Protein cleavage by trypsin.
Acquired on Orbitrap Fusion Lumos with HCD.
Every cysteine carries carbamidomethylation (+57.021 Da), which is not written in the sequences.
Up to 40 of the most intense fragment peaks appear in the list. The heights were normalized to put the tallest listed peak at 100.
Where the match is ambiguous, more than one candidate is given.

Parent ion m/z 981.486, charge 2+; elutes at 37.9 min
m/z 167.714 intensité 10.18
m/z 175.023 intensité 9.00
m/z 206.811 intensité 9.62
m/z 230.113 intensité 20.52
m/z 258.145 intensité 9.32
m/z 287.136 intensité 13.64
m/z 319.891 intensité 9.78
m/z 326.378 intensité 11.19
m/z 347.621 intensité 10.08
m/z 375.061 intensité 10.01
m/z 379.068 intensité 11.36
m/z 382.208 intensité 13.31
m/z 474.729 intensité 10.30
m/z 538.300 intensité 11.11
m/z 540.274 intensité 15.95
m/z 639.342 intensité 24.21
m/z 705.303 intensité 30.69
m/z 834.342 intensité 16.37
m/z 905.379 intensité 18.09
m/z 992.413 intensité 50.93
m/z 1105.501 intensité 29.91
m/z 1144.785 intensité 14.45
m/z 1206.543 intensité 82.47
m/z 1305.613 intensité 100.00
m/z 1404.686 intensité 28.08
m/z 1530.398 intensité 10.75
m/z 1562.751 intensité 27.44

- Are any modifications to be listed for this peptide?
  No, none.

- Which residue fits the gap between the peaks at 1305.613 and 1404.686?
  Delta = 99.073; match: valine (V) (residue mass 99.068).

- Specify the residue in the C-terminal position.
  K, that is, lysine.

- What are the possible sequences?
  GLTQGTVVTISAEGEDEQK (near certain, 99%)

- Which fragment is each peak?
  230.113 internal-TQ, 258.145 y2-NH3+, 287.136 internal-TQG, 382.208 b4-H2O+, 540.274 b6-H2O+, 639.342 b7-H2O+, 705.303 y6+, 834.342 y7+, 905.379 y8+, 992.413 y9+, 1105.501 y10+, 1206.543 y11+, 1305.613 y12+, 1404.686 y13+, 1562.751 y15+